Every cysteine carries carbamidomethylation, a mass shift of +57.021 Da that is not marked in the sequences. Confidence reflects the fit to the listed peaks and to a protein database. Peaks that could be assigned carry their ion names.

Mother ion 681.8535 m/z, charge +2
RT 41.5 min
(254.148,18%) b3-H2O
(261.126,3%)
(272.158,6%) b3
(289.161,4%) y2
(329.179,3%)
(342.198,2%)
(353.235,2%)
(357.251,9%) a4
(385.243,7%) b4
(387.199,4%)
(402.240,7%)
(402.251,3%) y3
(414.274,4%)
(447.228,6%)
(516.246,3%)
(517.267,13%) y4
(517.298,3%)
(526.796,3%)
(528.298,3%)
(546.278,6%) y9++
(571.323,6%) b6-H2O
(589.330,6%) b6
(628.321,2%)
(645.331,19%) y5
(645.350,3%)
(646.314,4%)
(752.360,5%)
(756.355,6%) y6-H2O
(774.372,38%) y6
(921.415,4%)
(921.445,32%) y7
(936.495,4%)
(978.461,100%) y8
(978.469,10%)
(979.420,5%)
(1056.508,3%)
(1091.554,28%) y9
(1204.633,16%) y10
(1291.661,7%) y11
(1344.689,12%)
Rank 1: ASLLGFEQDLNR
Conf.: very high, 99%
Molecular formula: C59H95N17O20; Calculated monoisotopic mass: 1361.6939 Da; Error: -1.1 ppm; Share of listed intensity explained: 77%; Bond coverage: 10 of 11; Protein match: 3-hydroxyisobutyryl-CoA hydrolase (CCNA_01414, A0A0H3C7V7); Position in protein: 219-230; Order not fixed by the main ion series: N11-R12

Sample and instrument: Taxon: Caulobacter vibrioides NA1000. The sample: strain: NA1000; medium: PYE. Protease for the digest: trypsin. Data acquired on timsTOF Pro.